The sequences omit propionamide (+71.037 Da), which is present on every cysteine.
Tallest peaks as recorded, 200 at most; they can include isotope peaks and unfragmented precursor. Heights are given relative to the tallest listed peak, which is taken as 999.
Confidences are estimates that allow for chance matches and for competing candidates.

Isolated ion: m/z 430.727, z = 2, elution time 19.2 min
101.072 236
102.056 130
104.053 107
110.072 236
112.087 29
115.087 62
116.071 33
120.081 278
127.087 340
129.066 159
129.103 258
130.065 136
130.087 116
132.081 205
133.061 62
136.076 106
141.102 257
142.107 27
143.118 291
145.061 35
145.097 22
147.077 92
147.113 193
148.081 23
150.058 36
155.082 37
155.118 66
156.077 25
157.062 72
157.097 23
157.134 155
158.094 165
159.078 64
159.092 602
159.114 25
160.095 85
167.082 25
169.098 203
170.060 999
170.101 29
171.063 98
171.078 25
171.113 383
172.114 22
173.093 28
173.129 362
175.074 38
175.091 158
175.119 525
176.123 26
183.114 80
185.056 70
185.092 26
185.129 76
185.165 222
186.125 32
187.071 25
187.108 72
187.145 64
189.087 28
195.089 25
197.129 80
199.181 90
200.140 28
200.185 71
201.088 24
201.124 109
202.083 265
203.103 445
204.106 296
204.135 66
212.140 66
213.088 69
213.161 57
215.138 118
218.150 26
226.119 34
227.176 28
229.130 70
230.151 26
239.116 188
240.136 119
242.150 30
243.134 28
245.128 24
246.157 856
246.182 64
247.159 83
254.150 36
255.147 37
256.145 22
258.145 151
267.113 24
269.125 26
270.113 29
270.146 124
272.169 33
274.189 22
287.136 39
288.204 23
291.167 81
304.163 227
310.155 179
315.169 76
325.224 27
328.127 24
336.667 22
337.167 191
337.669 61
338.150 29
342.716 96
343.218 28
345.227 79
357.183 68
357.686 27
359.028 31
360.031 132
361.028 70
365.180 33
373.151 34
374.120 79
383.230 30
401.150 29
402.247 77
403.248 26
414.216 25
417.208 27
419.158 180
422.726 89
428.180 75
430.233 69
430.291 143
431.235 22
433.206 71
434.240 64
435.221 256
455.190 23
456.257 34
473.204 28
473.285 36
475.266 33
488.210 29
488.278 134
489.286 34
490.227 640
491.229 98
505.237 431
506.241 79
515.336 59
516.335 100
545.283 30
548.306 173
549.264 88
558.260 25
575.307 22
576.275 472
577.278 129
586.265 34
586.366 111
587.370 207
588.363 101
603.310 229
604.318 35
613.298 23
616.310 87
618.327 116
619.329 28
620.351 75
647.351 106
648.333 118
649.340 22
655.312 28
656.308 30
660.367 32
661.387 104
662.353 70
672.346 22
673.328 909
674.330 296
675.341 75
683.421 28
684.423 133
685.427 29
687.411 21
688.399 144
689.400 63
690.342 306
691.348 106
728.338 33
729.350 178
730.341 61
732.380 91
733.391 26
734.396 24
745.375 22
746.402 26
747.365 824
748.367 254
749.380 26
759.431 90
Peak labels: Imm-E (102.056), Imm-R-17 (112.087), a2 (143.118), y1-17 (158.094), b2 (171.113), b2 isotope (172.114), y1 (175.119), y1 isotope (176.123), a3 (230.151), b3-18 (240.136), b3 (258.145), y2-17 (287.136), y2 (304.163), internal-GSLG (315.169), y6-18^2 (336.667), y7-18^2 (365.180), y3 (433.206), y4-17 (473.204), y4 (490.227), y4 isotope (491.229), y5 (603.310), y5 isotope (604.318), y6 (690.342), y6 isotope (691.348), y7-18 (729.350), y7-17 (730.341), y7 (747.365), y7 isotope (748.367)
Best match: LGSLGEER, secure, 99%
Matched intensity: 22%
Bond coverage: 7 of 7
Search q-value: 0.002
Measured neutral mass: 859.439 Da
Peptide ends: one end was not made by the enzyme
Stretches of unproven order: none

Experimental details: Peptides were generated by digestion with trypsin. For these measurements the instrument was Q Exactive.